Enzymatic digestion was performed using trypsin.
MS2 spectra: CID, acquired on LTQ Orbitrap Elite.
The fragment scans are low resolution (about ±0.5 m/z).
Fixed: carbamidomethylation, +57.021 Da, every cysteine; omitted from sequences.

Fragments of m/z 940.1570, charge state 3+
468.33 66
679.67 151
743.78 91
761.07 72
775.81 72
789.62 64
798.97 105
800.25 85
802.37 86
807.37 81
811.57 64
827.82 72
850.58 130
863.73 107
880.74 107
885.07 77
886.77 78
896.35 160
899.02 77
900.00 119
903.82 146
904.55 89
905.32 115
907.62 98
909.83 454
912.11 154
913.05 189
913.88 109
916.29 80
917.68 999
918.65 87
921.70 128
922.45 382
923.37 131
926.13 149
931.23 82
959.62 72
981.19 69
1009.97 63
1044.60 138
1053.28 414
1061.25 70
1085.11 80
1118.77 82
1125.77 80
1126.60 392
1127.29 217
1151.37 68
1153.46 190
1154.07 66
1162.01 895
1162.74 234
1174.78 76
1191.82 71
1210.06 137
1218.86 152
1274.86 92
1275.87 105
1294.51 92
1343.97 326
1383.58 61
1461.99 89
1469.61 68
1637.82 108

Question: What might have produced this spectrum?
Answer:
1. GLVLIAFSQYLQQCPFDEHVKLVN (99%)

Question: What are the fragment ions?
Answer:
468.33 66 ?
679.67 151 y11++
743.78 91 y12++
761.07 72 ?
775.81 72 ?
789.62 64 ?
798.97 105 ?
800.25 85 ?
802.37 86 b14-H2O++
807.37 81 y13++
811.57 64 b14++
827.82 72 ?
850.58 130 y21+++
863.73 107 ?
880.74 107 ?
885.07 77 ?
886.77 78 ?
896.35 160 b23+++
899.02 77 ?
900.00 119 ?
903.82 146 ?
904.55 89 ?
905.32 115 ?
907.62 98 ?
909.83 454 ?
912.11 154 ?
913.05 189 ?
913.88 109 ?
916.29 80 ?
917.68 999 ?
918.65 87 ?
921.70 128 ?
922.45 382 ?
923.37 131 ?
926.13 149 ?
931.23 82 ?
959.62 72 ?
981.19 69 ?
1009.97 63 y16++
1044.60 138 ?
1053.28 414 y17++
1061.25 70 ?
1085.11 80 ?
1118.77 82 ?
1125.77 80 ?
1126.60 392 y18++
1127.29 217 ?
1151.37 68 ?
1153.46 190 ?
1154.07 66 ?
1162.01 895 y19++
1162.74 234 ?
1174.78 76 ?
1191.82 71 ?
1210.06 137 ?
1218.86 152 y20++
1274.86 92 ?
1275.87 105 ?
1294.51 92 b22++
1343.97 326 b23++
1383.58 61 ?
1461.99 89 b13
1469.61 68 ?
1637.82 108 ?

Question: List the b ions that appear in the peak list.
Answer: b13, b14, b22 and b23.

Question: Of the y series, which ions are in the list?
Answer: y11, y12, y13, y16, y17, y18, y19, y20 and y21.

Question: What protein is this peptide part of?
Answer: Albumin (ALB, P02769, Bos taurus), residues 45 to 68.

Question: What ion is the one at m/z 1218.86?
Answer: The m/z 1218.86 peak is y20++, meaning the last 20 residues (IAFSQYLQQCPFDEHVKLVN), charge 2+.